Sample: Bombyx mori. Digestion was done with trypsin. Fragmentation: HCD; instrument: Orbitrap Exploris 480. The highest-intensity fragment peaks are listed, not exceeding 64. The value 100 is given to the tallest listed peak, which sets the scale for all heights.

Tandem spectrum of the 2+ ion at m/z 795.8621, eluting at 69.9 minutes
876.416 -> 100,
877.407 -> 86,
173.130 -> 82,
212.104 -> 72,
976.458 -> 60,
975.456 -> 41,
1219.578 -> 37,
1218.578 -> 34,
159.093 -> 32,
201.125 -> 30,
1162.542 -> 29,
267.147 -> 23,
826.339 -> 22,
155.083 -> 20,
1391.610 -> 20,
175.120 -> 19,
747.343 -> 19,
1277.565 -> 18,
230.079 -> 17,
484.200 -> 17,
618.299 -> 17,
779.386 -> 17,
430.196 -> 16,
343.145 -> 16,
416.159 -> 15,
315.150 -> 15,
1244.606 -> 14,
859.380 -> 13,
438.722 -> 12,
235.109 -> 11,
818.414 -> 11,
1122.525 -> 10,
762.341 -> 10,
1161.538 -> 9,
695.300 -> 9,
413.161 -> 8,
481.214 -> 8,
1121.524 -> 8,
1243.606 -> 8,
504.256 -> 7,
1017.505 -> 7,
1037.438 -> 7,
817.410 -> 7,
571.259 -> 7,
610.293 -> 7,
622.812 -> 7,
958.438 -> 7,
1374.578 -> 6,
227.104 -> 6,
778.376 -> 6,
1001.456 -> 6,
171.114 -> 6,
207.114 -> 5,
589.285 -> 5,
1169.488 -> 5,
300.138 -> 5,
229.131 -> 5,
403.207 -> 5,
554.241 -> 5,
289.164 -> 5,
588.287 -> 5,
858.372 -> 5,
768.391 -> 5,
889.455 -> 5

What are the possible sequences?
SINDWVEENTNNR (confidence 99%)

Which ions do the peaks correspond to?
{"159.093": "imm W", "173.130": "a2", "175.120": "y1", "201.125": "b2", "289.164": "y2", "403.207": "y3", "416.159": "NDW internal", "430.196": "b4", "504.256": "y4", "618.299": "y5", "747.343": "y6", "858.372": "y7-18", "958.438": "y8-17", "975.456": "y8", "1161.538": "y9"}
Looks chimeric with: M[Oxidation]HGAAPGGMPGGMPGGMPGGYQQAR, 3+, precursor 796.02. Ions: b4 413.161, b5 484.200, b8 695.300, y7 779.386, b9 826.339, b12 1037.438, y11 1121.524, y12 1218.578